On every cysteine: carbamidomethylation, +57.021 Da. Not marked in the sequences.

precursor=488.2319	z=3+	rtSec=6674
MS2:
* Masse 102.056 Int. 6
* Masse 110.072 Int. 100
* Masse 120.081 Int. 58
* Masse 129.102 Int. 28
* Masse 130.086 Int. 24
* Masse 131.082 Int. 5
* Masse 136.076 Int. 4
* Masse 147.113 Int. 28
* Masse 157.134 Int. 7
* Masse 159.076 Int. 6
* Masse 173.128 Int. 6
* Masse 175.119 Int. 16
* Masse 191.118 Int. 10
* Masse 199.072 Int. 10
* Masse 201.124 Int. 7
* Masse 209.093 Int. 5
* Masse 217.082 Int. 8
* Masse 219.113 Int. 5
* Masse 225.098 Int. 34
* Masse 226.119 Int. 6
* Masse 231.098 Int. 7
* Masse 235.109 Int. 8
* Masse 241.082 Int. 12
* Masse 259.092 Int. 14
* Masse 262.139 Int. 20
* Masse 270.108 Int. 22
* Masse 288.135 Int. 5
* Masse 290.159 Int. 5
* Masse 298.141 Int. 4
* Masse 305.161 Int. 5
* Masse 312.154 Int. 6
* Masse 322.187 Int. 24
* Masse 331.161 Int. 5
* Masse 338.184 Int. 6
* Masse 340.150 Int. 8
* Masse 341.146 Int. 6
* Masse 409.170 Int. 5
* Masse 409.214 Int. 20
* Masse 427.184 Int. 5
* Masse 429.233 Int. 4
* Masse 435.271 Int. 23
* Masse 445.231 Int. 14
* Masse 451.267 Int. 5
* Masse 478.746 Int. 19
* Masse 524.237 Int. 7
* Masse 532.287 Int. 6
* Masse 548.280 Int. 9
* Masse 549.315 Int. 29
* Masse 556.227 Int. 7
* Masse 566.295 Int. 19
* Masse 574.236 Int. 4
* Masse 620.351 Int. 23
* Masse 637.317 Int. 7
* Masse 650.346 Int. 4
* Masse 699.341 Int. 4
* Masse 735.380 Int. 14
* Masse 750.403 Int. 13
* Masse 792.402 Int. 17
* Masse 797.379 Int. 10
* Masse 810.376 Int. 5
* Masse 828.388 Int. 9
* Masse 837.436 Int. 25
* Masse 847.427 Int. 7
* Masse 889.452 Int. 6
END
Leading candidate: EEVSEPGDANIFR
Posterior probability: 99%
Mods: none | Molecular formula: C62H95N17O24 | Monoisotopic mass: 1461.6736 Da | Precursor error: +0.2 ppm | Source protein: Transcriptional regulatory protein ArsR (arsR, O24973) | Protein positions: 123-135 | Protein's organism: Helicobacter pylori
Fragment assignments: 102.056 -> a1 | 120.081 -> imm F | 175.119 -> y1 | 231.098 -> a2 | 241.082 -> b2-H2O | 259.092 -> b2 | 270.108 -> int(PGD) | 305.161 -> y2-NH3 | 322.187 -> y2 | 340.150 -> b3-H2O | 341.146 -> int(PGDA) | 427.184 -> b4-H2O | 435.271 -> y3 | 445.231 -> y8 2+ | 532.287 -> y4-NH3 | 549.315 -> y4 | 556.227 -> b5-H2O | 574.236 -> b5 | 620.351 -> y5 | 735.380 -> y6 | 792.402 -> y7 | 889.452 -> y8

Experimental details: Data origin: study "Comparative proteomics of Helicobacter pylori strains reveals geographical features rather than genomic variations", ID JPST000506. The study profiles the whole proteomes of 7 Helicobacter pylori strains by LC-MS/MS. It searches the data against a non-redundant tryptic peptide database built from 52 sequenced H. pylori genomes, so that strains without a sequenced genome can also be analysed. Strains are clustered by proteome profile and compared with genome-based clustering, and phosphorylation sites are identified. Experimental condition: organism: Helicobacter pylori. Digestion of the proteins employed trypsin.